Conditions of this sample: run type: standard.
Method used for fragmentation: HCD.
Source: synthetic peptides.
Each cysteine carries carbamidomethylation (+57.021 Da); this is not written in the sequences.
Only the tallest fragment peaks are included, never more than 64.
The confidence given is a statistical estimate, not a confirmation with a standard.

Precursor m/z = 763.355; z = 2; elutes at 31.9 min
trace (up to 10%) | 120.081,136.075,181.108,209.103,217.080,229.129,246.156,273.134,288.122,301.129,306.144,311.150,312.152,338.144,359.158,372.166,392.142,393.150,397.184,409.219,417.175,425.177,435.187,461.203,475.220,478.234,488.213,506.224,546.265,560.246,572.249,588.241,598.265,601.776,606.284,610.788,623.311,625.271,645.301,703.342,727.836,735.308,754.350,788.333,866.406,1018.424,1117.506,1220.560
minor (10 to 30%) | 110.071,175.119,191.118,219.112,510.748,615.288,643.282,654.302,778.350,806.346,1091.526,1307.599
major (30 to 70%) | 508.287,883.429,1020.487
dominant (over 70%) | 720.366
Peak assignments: immonium H (110.071) | immonium F (120.081) | immonium Y (136.075) | y1 (175.119) | internal AH-CO (181.108) | a2 (191.118) | internal AH (209.103) | internal SE (217.080) | b2 (219.112) | y2-NH3 (229.129) | y2 (246.156) | internal HY-CO (273.134) | internal HY (301.129) | b3 (306.144) | internal PDV (312.152) | internal EAH (338.144) | internal AHY (372.166) | y3 (409.219) | b4-H2O (417.175) | internal SEAH (425.177) | b4 (435.187) | internal YPDV (475.220) | b5-H2O (488.213) | b5 (506.224) | y4 (508.287) | y8 2+ (510.748) | y9 2+ (546.265) | y10-H2O 2+ (601.776) | y5-NH3 (606.284) | y10 2+ (610.788) | a6 (615.288) | y5 (623.311) | b6-H2O (625.271) | b6 (643.282) | y11-H2O 2+ (645.301) | y11 2+ (654.302) | y6-NH3 (703.342) | y6 (720.366) | y12 2+ (727.836) | precursor-H2O 2+ (754.350) | a7 (778.350) | b7-H2O (788.333) | b7 (806.346) | y7-NH3 (866.406) | y7 (883.429) | b9 (1018.424) | y8 (1020.487) | y9 (1091.526) | y10 (1220.560) | y11 (1307.599)
Putative peptide: AFSEAHYPDVYAR
ID confidence: 0.99
Modified residues: none | Molecular formula: C70H96N18O21 | Theoretical neutral mass: 1524.6997 Da | Intensity explained: 93% | Backbone bonds with an ion: 12 of 12 | Neutral mass: 1524.695 Da | Residues whose order the peaks leave open: none